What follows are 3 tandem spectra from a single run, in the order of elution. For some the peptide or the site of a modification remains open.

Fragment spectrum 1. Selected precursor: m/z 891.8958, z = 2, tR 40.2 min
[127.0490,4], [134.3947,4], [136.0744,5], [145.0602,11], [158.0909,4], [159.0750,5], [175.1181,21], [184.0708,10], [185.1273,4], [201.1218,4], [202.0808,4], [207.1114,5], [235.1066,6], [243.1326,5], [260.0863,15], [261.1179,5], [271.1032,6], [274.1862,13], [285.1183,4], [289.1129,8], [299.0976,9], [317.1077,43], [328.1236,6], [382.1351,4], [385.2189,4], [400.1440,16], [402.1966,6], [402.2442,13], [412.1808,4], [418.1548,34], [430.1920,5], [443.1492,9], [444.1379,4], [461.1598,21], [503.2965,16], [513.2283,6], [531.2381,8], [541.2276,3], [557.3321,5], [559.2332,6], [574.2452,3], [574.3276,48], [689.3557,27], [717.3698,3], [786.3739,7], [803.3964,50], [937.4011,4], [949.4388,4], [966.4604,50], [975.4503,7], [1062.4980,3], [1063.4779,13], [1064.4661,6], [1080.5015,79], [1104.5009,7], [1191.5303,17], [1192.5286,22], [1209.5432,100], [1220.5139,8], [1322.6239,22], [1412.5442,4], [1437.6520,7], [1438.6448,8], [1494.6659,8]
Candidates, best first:
1. (+43.01)-TGSGDIENYNDATQVR [leaning]
Peak annotations: 136.0744: immonium Y; 145.0602: b1; 158.0909: y1-17; 175.1181: y1; 184.0708: b2-18; 202.0808: b2; 243.1326: IE internal; 260.0863: SGD internal; 261.1179: a3; 271.1032: b3-18; 274.1862: y2; 289.1129: b3; 317.1077: GSGD internal; 328.1236: b4-18; 385.2189: y3-17; 402.2442: y3; 443.1492: b5-18; 461.1598: b5; 503.2965: y4; 574.2452: b6; 574.3276: y5; 689.3557: y6; 786.3739: y7-17; 803.3964: y7; 949.4388: y8-17; 966.4604: y8; 1062.4980: y9-18; 1063.4779: y9-17; 1080.5015: y9; 1191.5303: y10-18; 1192.5286: y10-18+i; 1209.5432: y10; 1322.6239: y11; 1437.6520: y12; 1438.6448: y12+i; 1494.6659: y13

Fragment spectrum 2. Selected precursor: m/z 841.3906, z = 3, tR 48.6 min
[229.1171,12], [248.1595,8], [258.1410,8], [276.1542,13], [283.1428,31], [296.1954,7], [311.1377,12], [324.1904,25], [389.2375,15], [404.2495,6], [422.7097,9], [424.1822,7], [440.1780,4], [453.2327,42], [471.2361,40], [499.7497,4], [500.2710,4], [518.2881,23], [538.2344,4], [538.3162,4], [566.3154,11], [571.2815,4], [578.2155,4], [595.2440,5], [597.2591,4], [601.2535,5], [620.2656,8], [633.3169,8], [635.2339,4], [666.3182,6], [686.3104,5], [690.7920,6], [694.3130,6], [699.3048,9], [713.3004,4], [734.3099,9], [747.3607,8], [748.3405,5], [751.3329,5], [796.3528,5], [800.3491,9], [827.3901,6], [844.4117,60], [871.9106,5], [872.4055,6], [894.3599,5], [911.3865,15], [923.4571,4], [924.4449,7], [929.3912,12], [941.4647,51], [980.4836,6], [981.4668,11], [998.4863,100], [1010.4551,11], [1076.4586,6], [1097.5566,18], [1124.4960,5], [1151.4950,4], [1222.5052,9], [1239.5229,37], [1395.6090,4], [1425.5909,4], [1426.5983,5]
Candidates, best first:
1. YFENGK(+57.02)DVNDWVGPPNDNGVTK [leaning]
Peak annotations: 248.1595: y2; 283.1428: a2; 311.1377: b2; 404.2495: y4; 422.7097: y8^2; 424.1822: PPND internal; 440.1780: b3; 471.2361: y9^2; 499.7497: y10^2; 518.2881: y5; 595.2440: PPNDNG internal; 597.2591: PNDNGV internal; 620.2656: b10^2; 633.3169: y6; 713.3004: b11^2; 747.3607: y7; 748.3405: y14-17^2; 796.3528: b6; 827.3901: y8-17; 844.4117: y8; 894.3599: b7-17; 911.3865: b7; 923.4571: y9-18; 924.4449: y9-17; 941.4647: y9; 980.4836: y10-18; 981.4668: y10-17; 998.4863: y10; 1010.4551: b8; 1097.5566: y11; 1124.4960: b9; 1222.5052: b10-17; 1239.5229: b10; 1425.5909: b11; 1426.5983: b11+i

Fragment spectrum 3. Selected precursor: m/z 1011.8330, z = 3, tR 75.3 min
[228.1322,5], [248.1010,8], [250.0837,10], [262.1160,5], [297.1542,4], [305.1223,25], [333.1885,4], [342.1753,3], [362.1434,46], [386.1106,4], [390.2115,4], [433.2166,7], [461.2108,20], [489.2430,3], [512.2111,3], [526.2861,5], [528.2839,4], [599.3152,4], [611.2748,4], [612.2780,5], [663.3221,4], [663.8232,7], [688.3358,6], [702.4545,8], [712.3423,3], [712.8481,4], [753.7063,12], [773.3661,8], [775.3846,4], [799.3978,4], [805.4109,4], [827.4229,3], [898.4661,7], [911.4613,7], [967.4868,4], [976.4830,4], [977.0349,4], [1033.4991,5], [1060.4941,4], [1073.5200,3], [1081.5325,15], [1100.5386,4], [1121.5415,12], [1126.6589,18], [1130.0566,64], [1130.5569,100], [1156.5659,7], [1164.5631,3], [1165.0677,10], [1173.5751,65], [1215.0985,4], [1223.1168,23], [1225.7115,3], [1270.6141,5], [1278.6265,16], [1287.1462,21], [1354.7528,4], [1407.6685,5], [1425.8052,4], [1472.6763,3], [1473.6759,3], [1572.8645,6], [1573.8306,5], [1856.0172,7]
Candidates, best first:
1. (+43.01)-GFGGVQVSPPNENVAIHNPFRPWWER [tentative]
Peak annotations: 228.1322: VQ internal; 248.1010: b2; 262.1160: FGG internal; 305.1223: b3; 342.1753: GGVQ internal; 362.1434: b4; 433.2166: a5; 461.2108: b5; 688.3358: b7; 712.8481: y10^2; 773.3661: y5; 911.4613: y14^2; 1081.5325: y17^2; 1121.5415: y18-17^2; 1130.0566: y18^2; 1130.5569: y18^2+i; 1156.5659: y8-17; 1164.5631: y19-18^2; 1165.0677: y19-17^2; 1223.1168: y20^2; 1270.6141: y9-17; 1278.6265: y21-17^2; 1287.1462: y21^2

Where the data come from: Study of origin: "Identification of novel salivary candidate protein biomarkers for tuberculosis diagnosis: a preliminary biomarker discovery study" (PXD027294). The sample was taken from Homo sapiens. Sample details: material: saliva. The proteins had been digested by trypsin. Mass spectrometer: Q Exactive. Fragmentation method: HCD.